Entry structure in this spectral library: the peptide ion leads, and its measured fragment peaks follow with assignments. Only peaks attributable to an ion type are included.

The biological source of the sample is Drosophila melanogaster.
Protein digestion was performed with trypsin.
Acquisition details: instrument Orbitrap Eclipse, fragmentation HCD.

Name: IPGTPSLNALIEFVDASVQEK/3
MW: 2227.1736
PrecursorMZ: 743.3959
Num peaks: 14
503.284 19 y4
590.315 33 y5
661.353 37 y6
776.378 100 y7
780.430 40 b8
833.458 27 b9-18
851.464 75 b9
875.447 69 y8
964.546 95 b10
1022.515 49 y9
1077.632 24 b11
1151.555 43 y10
1206.672 42 b12
1264.647 22 y11
Probability correct: 99%

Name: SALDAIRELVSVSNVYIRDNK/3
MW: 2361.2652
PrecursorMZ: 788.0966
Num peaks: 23
159.076 23 b2
159.113 16 VS-28 internal
187.107 14 VS internal
202.082 23 SN internal
261.157 28 y2
485.271 12 b9^2
645.368 19 y5
808.429 100 y6
856.451 27 b8
907.497 28 y7
969.536 40 b9
988.548 17 y17^2
1021.539 35 y8
1046.061 14 y18^2
1046.560 23 y18^2 13C
1051.564 39 b19^2
1068.602 51 b10
1102.605 16 y19^2
1108.573 76 y9
1137.621 32 b11-18
1155.637 33 b11
1254.704 22 b12
1294.674 16 y11
Probability correct: 99%